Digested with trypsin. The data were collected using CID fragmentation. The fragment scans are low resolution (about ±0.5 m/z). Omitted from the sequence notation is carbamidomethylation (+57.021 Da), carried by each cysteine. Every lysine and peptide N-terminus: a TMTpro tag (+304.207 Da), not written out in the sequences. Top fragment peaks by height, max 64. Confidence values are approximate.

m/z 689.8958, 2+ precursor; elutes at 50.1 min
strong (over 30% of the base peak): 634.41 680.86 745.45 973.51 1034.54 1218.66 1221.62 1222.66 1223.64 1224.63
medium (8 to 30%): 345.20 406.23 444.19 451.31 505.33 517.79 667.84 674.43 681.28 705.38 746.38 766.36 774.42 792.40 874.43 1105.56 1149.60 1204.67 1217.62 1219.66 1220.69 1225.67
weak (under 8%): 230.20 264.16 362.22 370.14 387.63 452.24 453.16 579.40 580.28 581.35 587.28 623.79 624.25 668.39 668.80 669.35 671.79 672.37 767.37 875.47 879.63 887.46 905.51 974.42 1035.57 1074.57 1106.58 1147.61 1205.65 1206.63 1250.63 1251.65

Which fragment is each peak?
345.20 (y3) | 406.23 (b1) | 505.33 (b2) | 587.28 (y5) | 634.41 (b3) | 674.43 (y6) | 680.86 (precursor-H2O(2+)) | 705.38 (b4) | 745.45 (y7) | 746.38 (y7+i) | 774.42 (b5-H2O) | 792.40 (b5) | 874.43 (y8) | 875.47 (y8+i) | 887.46 (b6-H2O) | 905.51 (b6) | 973.51 (y9) | 974.42 (y9+i) | 1034.54 (b7) | 1035.57 (b7+i) | 1105.56 (b8) | 1106.58 (b8+i) | 1204.67 (b9) | 1205.65 (b9+i)

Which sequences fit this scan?
TVEASLEAVR - high

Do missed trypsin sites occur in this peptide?
No, none.

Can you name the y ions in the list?
y3, y5, y6, y7, y8 and y9.

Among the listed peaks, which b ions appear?
b1, b2, b3, b4, b5, b6, b7, b8 and b9.

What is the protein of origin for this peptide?
Protein Niban 3 (NIBAN3, Q86XR2), residues 386 to 395.